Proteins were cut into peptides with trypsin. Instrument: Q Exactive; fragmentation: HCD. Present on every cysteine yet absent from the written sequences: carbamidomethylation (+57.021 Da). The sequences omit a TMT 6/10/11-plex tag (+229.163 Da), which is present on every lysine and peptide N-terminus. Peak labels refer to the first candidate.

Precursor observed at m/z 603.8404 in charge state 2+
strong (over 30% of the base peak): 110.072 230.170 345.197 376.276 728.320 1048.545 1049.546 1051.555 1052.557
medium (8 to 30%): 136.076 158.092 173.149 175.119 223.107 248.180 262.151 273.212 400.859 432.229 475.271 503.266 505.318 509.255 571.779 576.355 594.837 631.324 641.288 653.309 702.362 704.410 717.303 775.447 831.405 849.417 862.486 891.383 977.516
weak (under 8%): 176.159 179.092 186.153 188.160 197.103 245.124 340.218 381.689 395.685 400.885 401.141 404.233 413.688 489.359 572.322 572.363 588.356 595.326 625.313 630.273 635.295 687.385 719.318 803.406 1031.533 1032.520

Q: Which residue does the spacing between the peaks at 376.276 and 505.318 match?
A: Delta = 129.042; match: glutamate (E) (residue mass 129.043).

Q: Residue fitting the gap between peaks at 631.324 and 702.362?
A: The distance between the peaks is 71.038, which fits the residue mass of alanine (A), 71.037.

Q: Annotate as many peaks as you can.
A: 376.276 y1 | 505.318 y2 | 576.355 y3 | 704.410 y4 | 775.447 y5 | 862.486 y6 | 345.197 b1 | 432.229 b2 | 503.266 b3 | 631.324 b4 | 702.362 b5 | 831.405 b6 | 687.385 y4-NH3 | 404.233 a2 | 475.271 a3 | 803.406 a6 | 594.837 precursor-H2O(2+) | 595.326 precursor-NH3(2+) | 230.170 whole tag

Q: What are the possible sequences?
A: DSAQAEK (0.99)